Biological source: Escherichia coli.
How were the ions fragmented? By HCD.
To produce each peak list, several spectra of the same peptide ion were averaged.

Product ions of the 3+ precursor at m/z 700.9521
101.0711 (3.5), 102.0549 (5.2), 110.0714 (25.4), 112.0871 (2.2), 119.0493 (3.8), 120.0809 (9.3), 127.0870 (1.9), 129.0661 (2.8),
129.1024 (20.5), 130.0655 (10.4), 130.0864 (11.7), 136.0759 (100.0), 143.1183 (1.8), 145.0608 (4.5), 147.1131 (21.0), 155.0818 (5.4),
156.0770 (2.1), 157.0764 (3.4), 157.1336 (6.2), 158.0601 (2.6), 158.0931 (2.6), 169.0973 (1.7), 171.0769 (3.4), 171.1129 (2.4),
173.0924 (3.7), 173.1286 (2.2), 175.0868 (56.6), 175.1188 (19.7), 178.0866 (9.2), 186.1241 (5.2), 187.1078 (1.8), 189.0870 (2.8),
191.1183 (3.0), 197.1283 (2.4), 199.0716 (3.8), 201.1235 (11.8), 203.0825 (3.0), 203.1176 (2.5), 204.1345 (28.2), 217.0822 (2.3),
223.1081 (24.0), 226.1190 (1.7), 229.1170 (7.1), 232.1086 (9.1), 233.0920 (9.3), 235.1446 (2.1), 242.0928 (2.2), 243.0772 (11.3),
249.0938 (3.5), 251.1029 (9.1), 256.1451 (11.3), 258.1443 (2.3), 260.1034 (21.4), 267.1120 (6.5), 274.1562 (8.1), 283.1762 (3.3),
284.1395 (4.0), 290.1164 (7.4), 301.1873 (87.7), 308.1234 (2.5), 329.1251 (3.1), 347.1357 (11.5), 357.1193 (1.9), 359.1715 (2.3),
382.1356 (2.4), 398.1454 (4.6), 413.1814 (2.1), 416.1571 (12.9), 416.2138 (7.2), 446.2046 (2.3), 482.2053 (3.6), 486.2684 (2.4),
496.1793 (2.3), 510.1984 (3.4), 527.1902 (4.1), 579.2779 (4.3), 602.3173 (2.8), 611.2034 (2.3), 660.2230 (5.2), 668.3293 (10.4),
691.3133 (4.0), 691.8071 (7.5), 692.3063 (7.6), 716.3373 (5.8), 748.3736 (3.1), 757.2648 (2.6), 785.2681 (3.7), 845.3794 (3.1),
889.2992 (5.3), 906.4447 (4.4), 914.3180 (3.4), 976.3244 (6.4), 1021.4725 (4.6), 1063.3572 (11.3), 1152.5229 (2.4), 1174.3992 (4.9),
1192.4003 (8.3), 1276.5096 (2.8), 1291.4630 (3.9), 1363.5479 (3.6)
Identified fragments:
y1+ +K: 147.1131
y2+ +G: 204.1345
y3+ +P: 301.1873
y4+ +D: 416.2138
y5+ +Y: 579.2779
y6+ +H: 716.3373
y7+ +E: 845.3794
y11+: 1276.5096
y12+ +S: 1363.5479
b2+ +YS: 251.1029
b3+ +G: 308.1234
b4+ +W[+15.9949]: 510.1984
y1-H2O+: 129.1024
y1-NH3+: 130.0864
y2-H2O+: 186.1241
y2-NH3+: 187.1078
y3-H2O+: 283.1762
b2-H2O+: 233.0920
b3-H2O+: 290.1164
a2+: 223.1081
a4+: 482.2053
internal PG-CO: 127.0870
internal SG: 145.0608
internal PG: 155.0818
internal ES-CO: 189.0870
internal ES-H2O: 199.0716
internal VE-CO: 201.1235
internal ES: 217.0822
internal VE: 229.1170
internal GW[+15.9949]-CO: 232.1086
internal EH-H2O: 249.0938
internal GW[+15.9949]: 260.1034
internal EH: 267.1120
internal SGW[+15.9949]-H2O: 329.1251
internal SGW[+15.9949]: 347.1357
internal GW[+15.9949]V: 359.1715
internal DEH: 382.1356
internal HYD: 416.1571
internal SGW[+15.9949]V: 446.2046
internal NDEH: 496.1793
immonium E: 102.0549
immonium H: 110.0714
immonium Y: 136.0759
Match: YSGW[+15.9949]VESSDNDEHYDPGK [very strong, 99%]
Mods: oxidation on W4 | Formula: C90H121N23O36 | Calculated monoisotopic mass: 2099.8345 Da | Bond coverage: 12 of 17 | Species: Escherichia coli